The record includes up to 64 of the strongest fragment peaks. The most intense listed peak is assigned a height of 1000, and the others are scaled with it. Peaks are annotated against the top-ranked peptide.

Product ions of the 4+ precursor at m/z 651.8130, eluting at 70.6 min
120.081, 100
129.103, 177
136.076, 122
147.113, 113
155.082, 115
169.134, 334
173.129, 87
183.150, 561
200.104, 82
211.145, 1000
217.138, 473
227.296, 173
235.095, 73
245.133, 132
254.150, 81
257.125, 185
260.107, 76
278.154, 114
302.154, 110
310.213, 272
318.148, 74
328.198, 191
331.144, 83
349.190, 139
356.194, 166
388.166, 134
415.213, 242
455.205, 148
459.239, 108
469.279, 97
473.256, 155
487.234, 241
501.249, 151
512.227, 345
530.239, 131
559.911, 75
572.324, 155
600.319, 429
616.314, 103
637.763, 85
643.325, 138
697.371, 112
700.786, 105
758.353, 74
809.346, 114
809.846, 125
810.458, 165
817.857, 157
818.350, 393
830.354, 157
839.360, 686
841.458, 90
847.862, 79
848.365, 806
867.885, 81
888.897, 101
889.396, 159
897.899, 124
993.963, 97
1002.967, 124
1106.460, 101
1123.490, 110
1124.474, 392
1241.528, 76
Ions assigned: none
Sequences that fit: no confident match
Neutral mass: 2603.223 Da

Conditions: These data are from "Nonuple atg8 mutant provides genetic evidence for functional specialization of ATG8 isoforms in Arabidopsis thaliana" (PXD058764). The origin of the sample is Arabidopsis thaliana. Conditions of this sample: strain: Col-0; material: seedlings, 7-day-old; extract: streptavidin pull-down of biotinylated proteins, on-bead trypsin digest. Peptides were generated by digestion with trypsin. The instrument in this experiment was Orbitrap Exploris 480; ions were fragmented by HCD.